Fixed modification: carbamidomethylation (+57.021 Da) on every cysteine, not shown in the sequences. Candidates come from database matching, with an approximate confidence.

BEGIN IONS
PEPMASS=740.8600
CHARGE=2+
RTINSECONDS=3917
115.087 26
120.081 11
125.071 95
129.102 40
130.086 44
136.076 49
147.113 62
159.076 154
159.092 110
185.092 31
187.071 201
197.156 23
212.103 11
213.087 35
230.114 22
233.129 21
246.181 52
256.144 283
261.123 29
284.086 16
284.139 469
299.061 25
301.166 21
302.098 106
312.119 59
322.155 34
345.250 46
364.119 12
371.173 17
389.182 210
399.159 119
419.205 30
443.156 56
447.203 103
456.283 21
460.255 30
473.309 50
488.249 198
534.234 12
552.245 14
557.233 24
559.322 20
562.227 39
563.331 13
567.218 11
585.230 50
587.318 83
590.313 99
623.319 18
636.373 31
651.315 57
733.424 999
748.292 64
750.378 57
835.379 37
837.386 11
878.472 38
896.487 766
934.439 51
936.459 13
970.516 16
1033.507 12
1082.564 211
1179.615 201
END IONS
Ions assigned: 129.102 y1-H2O; 130.086 y1-NH3; 136.076 Y immonium; 147.113 y1; 159.076 a2; 159.092 W immonium; 185.092 internal DP-CO; 187.071 b2; 213.087 internal DP; 233.129 internal YP-CO; 246.181 y2; 256.144 internal PW-CO; 261.123 internal YP; 284.086 b3-H2O; 284.139 internal PW; 302.098 b3; 345.250 y3; 389.182 internal PYQ; 447.203 internal PWY; 456.283 y4-NH3; 473.309 y4; 488.249 internal PYQV; 552.245 internal YPYQ; 557.233 a5; 562.227 internal DPWY; 567.218 b5-H2O; 585.230 b5; 587.318 internal PYQVV; 590.313 y9++; 636.373 y5; 733.424 y6; 748.292 b6; 835.379 internal PWYPYQ; 896.487 y7; 1082.564 y8; 1179.615 y9
Putative peptide: DADPWYPYQVVK 0.99
PTMs: none; Elemental formula: C71H97N15O20; Precursor error: +1.4 ppm; Matched intensity: 84%; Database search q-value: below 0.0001; Source protein: Mitochondrial genome maintenance protein MGM101 (SMACR_00727, A0A8S8ZY26); Residues: 329-340; Taxon: Sordaria macrospora

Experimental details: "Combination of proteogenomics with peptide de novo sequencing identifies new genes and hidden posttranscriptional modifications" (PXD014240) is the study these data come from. The sample was taken from Sordaria macrospora. Recorded for this sample: strain: R19027 (wild type); genotype: wild type; genome: PRJNA391581; material: mycelium; time: 7 days; medium: BMM liquid medium; method: trypsin digestion, pH 8. Proteolytic enzyme: trypsin.